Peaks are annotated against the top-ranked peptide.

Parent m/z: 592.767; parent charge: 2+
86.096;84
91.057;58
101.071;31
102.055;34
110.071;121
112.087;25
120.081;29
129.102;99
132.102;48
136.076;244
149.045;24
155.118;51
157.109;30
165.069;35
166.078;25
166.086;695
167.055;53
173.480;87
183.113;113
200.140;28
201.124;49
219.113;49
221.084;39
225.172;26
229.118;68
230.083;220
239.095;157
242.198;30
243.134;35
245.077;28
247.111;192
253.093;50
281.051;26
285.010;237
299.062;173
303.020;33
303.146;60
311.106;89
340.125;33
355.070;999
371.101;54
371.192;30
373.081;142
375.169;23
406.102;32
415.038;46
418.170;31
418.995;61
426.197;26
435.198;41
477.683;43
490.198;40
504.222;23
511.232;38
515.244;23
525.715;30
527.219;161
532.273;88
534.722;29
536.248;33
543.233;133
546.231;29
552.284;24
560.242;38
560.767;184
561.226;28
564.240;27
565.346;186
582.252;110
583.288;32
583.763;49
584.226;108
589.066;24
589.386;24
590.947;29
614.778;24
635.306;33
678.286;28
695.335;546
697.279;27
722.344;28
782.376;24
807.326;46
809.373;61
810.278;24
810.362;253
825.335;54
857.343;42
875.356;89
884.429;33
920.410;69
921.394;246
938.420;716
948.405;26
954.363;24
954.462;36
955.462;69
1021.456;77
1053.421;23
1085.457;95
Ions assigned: 86.096 imm. L/I, 101.071 imm. Q, 102.055 imm. E, 112.087 imm. R-NH3, 132.102 y1, 136.076 imm. Y, 183.113 b2-CH4SO, 219.113 a2, 243.134 y2-H2O, 247.111 b2, 375.169 b3, 426.197 b4-CH4SO, 435.198 internal DYR, 490.198 b4, 511.232 y8-CH4SO²⁺, 515.244 y4-NH3, 527.219 b8²⁺, 532.273 y4, 534.722 y8-NH3²⁺, 543.233 y8²⁺, 560.767 precursor-CH4SO²⁺, 564.240 internal YRDE, 583.763 precursor-H2O²⁺, 695.335 y5, 810.362 y6, 920.410 y7-H2O, 921.394 y7-NH3, 938.420 y7, 1021.456 y8-CH4SO, 1053.421 b8, 1085.457 y8
ID: VM(+15.99)QDYRDEL
Est. probability: 99%
PTMs: oxidation on M2 | Intensity explained: 41% | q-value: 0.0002 | Protein match: Condensin-2 complex subunit D3 (NCAPD3, P42695) | Protein's organism: Homo sapiens | Order not fixed by the main ion series: R6-E8

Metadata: In terms of species, the sample is from Homo sapiens. Sample details: run type: fraction series; strain: SK-N-MC expressing HLA-A*02:01; material: cells; health: Ewing sarcoma; treatment: interferon gamma; dose: 100 IU/mL; time: 24 h; extract: HLA class I peptides (bb7.2 immunoprecipitation); fraction: 6. There was no protease digestion in this experiment. These are HCD spectra acquired on Orbitrap Fusion.